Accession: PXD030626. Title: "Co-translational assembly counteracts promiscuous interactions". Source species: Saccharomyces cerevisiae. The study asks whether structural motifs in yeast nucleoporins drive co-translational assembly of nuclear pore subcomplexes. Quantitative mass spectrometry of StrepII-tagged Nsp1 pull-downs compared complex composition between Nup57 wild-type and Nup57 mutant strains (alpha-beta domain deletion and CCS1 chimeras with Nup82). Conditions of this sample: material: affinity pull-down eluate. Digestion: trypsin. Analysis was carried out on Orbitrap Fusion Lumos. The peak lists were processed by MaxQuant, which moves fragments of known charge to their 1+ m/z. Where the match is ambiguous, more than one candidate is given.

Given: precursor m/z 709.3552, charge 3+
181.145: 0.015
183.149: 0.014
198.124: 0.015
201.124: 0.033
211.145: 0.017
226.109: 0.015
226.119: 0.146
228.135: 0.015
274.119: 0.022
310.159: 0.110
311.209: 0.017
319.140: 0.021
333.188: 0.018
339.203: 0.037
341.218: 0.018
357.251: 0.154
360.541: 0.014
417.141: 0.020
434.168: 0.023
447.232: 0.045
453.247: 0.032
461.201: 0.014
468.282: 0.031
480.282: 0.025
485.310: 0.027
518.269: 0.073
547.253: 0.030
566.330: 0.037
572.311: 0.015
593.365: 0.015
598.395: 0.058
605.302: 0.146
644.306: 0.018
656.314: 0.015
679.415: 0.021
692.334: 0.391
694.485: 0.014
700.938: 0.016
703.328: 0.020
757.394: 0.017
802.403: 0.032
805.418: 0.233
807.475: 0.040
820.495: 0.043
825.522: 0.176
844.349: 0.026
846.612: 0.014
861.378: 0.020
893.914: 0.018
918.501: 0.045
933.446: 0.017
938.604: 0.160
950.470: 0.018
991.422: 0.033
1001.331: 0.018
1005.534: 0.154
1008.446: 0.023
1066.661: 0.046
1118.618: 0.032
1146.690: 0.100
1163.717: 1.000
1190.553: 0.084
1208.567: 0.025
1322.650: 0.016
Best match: GNFDIANEFISILSSANGTR (confidence 99%)
Modified residues: none; Chemical formula: C92H144N26O32; Calculated mass: 2125.0440 Da; Error: -0.1 ppm; Matched intensity: 35%; Backbone bonds with an ion: 13 of 19; From protein: Nucleoporin NIC96 (NIC96, P34077); Position in protein: 230-249; Organism: Saccharomyces cerevisiae; Observed mass: 2125.044 Da; Termini: one end was not made by the enzyme
Fragment annotation: 319.14 [b3], 333.19 [y3], 417.14 [b4-NH3], 434.17 [b4], 447.23 [y4], 518.27 [y5], 547.25 [b5], 605.30 [y6], 692.33 [y7], 805.42 [y8], 844.35 [b8-NH3], 861.38 [b8], 918.50 [y9], 991.42 [b9-NH3], 1005.53 [y10], 1008.45 [b9], 1118.62 [y11], 1190.55 [b11-H2O], 1208.57 [b11]